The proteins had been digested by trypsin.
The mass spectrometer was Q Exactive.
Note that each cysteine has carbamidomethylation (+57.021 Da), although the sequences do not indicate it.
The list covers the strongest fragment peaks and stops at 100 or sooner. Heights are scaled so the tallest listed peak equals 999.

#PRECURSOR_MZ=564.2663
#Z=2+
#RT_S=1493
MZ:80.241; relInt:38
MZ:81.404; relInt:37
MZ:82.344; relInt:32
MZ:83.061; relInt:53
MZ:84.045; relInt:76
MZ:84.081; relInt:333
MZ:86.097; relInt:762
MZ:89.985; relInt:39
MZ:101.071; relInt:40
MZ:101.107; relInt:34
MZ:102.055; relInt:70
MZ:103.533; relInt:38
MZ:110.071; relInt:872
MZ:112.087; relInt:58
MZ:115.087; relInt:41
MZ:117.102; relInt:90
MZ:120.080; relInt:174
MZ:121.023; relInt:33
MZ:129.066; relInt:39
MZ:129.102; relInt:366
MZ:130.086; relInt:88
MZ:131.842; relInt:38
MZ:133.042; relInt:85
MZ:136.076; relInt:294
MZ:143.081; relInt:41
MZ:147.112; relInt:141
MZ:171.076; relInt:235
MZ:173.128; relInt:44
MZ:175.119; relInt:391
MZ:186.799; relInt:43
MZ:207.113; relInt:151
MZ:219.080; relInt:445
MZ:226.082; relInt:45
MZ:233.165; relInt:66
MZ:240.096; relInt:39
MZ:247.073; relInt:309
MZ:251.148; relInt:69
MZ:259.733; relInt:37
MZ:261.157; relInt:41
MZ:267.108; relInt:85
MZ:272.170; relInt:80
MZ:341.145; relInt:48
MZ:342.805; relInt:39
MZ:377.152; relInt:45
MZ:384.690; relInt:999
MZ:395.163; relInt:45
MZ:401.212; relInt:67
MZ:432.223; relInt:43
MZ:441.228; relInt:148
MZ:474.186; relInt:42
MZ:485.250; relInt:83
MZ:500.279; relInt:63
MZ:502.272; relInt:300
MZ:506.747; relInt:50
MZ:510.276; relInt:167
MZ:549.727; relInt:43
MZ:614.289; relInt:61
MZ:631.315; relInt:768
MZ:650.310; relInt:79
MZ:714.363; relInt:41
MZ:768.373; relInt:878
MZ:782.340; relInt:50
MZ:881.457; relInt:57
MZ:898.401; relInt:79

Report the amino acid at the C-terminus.
Arginine [R].

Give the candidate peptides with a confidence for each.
{"DMIHEQQAR": 0.99}

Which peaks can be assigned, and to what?
175.119 y1, 502.272 y4, 631.315 y5, 768.373 y6, 384.690 y6(2+), 881.457 y7, 441.228 y7(2+), 506.747 y8(2+), 247.073 b2, 485.250 y4-17, 614.289 y5-17, 432.223 y7-18(2+), 219.080 a2, 251.148 int IH, 267.108 int HE, 377.152 int HEQ-18, 395.163 int HEQ, 84.045 immonium E-18, 86.097 immonium L/I, 101.071 immonium Q, 102.055 immonium E, 110.071 immonium H, 112.087 immonium R-17